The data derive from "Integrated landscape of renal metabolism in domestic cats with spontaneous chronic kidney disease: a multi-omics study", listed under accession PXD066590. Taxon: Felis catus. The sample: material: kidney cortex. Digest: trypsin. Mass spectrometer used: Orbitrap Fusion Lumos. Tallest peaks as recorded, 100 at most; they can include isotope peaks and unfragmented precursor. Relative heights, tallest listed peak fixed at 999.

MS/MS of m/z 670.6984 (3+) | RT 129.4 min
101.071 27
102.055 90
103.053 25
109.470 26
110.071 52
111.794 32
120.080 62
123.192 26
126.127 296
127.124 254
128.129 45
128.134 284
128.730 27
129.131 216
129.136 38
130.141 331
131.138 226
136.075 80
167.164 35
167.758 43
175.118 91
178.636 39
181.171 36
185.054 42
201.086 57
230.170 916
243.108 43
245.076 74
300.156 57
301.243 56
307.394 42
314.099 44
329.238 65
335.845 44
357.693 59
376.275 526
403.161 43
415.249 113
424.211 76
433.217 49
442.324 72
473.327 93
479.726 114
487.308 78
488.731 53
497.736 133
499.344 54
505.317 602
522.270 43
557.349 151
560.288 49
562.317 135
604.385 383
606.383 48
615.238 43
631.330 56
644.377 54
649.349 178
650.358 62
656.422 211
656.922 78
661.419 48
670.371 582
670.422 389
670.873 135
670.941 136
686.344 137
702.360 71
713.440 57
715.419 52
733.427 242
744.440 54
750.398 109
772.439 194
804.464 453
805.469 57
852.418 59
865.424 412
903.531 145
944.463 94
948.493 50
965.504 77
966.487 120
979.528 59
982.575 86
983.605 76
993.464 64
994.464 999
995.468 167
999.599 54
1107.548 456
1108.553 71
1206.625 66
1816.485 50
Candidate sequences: {"[TMT6plex]-GQFSTDELVAEVEK[TMT6plex]": "99%"}
Formula: C83[13C]8H146N18[15N]2O30
Theoretical neutral mass: 2009.0723 Da
Mass error: +0.5 ppm
Matched intensity: 63%
Measured neutral mass: 2009.073 Da
Explained peaks: y1 +K[TMT6plex] (376.275); y2 +E (505.317); y3 +V (604.385); y4 +E (733.427); y5 +A (804.464); y6 +V (903.531); b2 +[TMT6plex]-GQ (415.249); b3 +F (562.317); b4 +S (649.349); b5 +T (750.398); b6 +D (865.424); b7 +E (994.464); b8 +L (1107.548); b9 +V (1206.625); y2-H2O (487.308); y4-H2O (715.419); y7-NH3 (999.599); int(AE) (201.086); int(DE) (245.076); int(VAE) (300.156); imm Q (101.071); imm E (102.055); imm F (120.080); intact tag (230.170); tag reporter (126.127); tag reporter (127.124); tag reporter (128.129); tag reporter (128.134); tag reporter (129.131); tag reporter (129.136); tag reporter (130.141); tag reporter (131.138); b4 isotope (650.358); y5 isotope (805.469); b7 isotope (995.468); b8 isotope (1108.553)